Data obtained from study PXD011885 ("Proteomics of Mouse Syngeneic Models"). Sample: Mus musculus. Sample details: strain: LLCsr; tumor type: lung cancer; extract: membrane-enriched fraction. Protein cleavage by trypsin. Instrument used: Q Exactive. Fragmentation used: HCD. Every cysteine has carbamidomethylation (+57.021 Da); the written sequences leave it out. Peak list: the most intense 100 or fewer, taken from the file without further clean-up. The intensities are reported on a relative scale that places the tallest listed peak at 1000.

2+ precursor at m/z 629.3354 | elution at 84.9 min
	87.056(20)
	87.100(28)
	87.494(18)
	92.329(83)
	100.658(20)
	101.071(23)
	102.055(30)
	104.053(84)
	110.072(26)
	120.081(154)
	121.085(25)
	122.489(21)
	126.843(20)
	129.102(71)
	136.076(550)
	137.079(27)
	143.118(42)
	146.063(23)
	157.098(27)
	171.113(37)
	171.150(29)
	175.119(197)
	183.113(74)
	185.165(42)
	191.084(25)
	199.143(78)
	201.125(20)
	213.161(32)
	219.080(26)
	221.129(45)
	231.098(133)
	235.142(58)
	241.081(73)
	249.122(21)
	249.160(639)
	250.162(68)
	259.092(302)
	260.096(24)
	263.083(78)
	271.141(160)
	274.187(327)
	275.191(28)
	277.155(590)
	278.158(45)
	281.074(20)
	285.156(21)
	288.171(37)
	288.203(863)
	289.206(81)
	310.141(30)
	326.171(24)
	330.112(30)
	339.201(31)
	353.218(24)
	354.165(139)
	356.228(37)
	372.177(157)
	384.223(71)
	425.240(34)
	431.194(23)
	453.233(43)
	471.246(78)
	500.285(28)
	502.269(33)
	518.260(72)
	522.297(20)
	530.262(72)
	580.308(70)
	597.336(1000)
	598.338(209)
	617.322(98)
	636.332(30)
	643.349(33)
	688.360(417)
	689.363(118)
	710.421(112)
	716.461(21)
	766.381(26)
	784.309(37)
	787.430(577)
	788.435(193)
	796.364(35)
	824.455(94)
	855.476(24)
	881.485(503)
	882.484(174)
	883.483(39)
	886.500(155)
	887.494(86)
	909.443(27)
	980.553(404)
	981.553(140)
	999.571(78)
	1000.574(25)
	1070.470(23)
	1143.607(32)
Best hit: EELVVAVEDVR, probability 0.90
Elemental formula: C54H92N14O20
Monoisotopic mass: 1256.6612 Da
Explained intensity: 29%
Bond coverage: 8 of 10
Protein's organism: Mus musculus
What each peak is: 102.055 is a(1); 175.119 is y(1); 231.098 is a(2); 241.081 is b(2)-H2O; 259.092 is b(2); 260.096 is b(2) 13C; 274.187 is y(2); 275.191 is y(2) 13C; 354.165 is b(3)-H2O; 372.177 is b(3); 453.233 is b(4)-H2O; 471.246 is b(4); 518.260 is y(4); 617.322 is y(5); 688.360 is y(6); 689.363 is y(6) 13C; 787.430 is y(7); 788.435 is y(7) 13C; 886.500 is y(8); 999.571 is y(9); 1000.574 is y(9) 13C
Probably mixed in: IYVGNLPPDIR/2 at m/z 628.85, with 277.155 is b(2); 288.203 is y(2); 500.285 is y(4); 597.336 is y(5); 710.421 is y(6); 881.485 is y(8); 980.553 is y(9); 1143.607 is y(10)